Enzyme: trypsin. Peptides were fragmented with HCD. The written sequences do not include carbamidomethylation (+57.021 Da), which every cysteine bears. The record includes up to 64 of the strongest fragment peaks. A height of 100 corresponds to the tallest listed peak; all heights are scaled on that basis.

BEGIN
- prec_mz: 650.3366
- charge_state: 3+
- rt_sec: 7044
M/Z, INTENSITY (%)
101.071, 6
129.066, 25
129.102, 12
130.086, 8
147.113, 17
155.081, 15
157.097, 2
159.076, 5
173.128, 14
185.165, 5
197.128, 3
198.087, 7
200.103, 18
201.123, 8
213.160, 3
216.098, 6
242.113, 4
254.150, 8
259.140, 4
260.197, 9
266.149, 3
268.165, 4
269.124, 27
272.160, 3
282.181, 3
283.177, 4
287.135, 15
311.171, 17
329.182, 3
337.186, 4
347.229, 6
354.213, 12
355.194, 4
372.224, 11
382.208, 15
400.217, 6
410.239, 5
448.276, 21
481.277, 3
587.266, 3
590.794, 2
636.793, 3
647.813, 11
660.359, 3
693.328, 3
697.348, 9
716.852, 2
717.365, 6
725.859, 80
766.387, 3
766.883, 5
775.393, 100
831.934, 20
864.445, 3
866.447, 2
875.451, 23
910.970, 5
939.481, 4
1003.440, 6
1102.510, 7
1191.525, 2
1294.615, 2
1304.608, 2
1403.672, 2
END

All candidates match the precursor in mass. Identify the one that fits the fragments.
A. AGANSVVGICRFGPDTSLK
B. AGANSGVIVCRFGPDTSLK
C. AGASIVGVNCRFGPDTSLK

C, i.e. AGASIVGVNCRFGPDTSLK. Matching the b and y ions to the spectrum gives 13 for A, 13 for B and 20 for C.

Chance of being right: 99%
Annotated peaks:
101.071,a_2
129.066,b_2
129.102,y_1-18
130.086,y_1-17
147.113,y_1
155.081,internal GP
157.097,internal VG
159.076,internal AS
173.128,internal SI-28
185.165,internal IV-28
198.087,internal GAS-18
200.103,b_3
201.123,internal SI
213.160,internal IV
216.098,internal GAS
254.150,internal ASI-18
259.140,a_4
260.197,y_2
269.124,b_4-18
272.160,internal ASI
287.135,b_4
329.182,internal GASI
347.229,y_3
372.224,a_5
382.208,b_5-18
400.217,b_5
448.276,y_4
481.277,b_6-18
590.794,y_10^2
647.813,y_11^2
660.359,y_6
697.348,y_12^2
716.852,y_13-18^2
725.859,y_13^2
766.387,y_14-18^2
766.883,y_14-17^2
775.393,y_14^2
831.934,y_15^2
864.445,y_8
866.447,y_16-18^2
875.451,y_16^2
910.970,y_17^2
939.481,y_18^2
1294.615,y_11